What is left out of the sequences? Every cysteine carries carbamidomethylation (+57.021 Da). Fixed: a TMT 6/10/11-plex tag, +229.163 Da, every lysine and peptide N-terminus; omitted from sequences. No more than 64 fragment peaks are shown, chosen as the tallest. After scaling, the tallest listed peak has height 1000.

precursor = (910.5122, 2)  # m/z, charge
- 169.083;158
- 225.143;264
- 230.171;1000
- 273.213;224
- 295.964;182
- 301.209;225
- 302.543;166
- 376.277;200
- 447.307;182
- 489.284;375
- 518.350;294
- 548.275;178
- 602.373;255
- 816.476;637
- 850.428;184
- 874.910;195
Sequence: ATSLVDAVNSDAAK
Estimated probability: 0.99
Monoisotopic mass: 1819.0093 Da
Mass error: +0.3 ppm
Matched intensity: 72%
Bonds covered: 7 of 13
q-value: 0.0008
Protein match: Tyrosine-protein kinase ABL1 (ABL1, P00519)
Protein's organism: Homo sapiens
Precursor neutral mass: 1819.010 Da
Order not fixed by the main ion series: T2-S3, V5-D6, A7-D11
Matched peaks:
376.28 → y1
447.31 → y2
518.35 → y3
301.21 → b1
489.28 → b3
602.37 → b4
816.48 → b6
273.21 → a1
230.17 → cleaved tag

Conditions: The sample is from Homo sapiens. Peptides were produced with trypsin as the protease.